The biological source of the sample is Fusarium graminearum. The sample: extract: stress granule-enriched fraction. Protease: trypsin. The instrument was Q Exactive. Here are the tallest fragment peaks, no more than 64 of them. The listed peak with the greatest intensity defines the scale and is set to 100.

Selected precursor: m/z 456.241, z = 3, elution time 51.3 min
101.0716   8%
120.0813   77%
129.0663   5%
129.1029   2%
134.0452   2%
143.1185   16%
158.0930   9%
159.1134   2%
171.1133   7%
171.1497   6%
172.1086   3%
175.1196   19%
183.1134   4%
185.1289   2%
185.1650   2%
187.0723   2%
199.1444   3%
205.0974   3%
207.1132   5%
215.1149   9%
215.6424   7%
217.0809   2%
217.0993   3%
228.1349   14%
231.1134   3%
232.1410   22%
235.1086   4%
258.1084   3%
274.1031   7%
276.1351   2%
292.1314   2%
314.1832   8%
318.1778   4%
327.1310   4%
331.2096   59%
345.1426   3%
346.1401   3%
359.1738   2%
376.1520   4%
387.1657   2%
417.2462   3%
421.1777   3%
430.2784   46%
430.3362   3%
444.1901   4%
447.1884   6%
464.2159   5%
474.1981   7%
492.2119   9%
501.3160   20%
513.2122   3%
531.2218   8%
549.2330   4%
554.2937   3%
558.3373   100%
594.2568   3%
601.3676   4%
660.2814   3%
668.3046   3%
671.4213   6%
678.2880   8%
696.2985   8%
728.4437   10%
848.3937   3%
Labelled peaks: 558.3373 is y(6)+ | 120.0813 is immonium F | 331.2096 is y(3)+ | 430.2784 is y(4)+ | 232.1410 is y(2)+ | 501.3160 is y(5)+ | 175.1196 is y(1)+ | 143.1185 is int(GL-CO) | 228.1349 is int(GLG) | 728.4437 is y(8)+ | 215.1149 is y(2)-NH3+ | 492.2119 is b(5)+ | 158.0930 is y(1)-NH3+ | 696.2985 is b(7)+ | 678.2880 is b(7)-H2O+ | 314.1832 is y(3)-NH3+ | 101.0716 is int(GA-CO) | 274.1031 is int(SEG) | 474.1981 is b(5)-H2O+ | 171.1133 is int(GL) | 215.6424 is y(4)++ | 671.4213 is y(7)+ | 171.1497 is int(VV-CO) | 207.1132 is a(2)+ | 464.2159 is a(5)+ | 129.0663 is int(GA) | 235.1086 is b(2)+ | 205.0974 is int(FG) | 668.3046 is a(7)+ | 345.1426 is int(SEGA) | 258.1084 is int(EGA) | 199.1444 is int(VV) | 217.0993 is b(2)-H2O+ | 848.3937 is b(9)-H2O+ | 421.1777 is b(4)+ | 346.1401 is b(3)-H2O+ | 276.1351 is int(GAF) | 187.0723 is int(EG) | 217.0809 is int(SE)
Call: FSEGAFGLGAVVGR - very high, 99%
Chemical formula: C62H95N17O18 | Backbone bonds with an ion: 11 of 13 | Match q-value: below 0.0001 | From protein: Uncharacterized protein (FUG_LOCUS179025, A0A2H3GVB2) | Location: 161-174 | Precursor neutral mass: 1365.701 Da | Residues the ladder does not order: F1-S2, E3-G4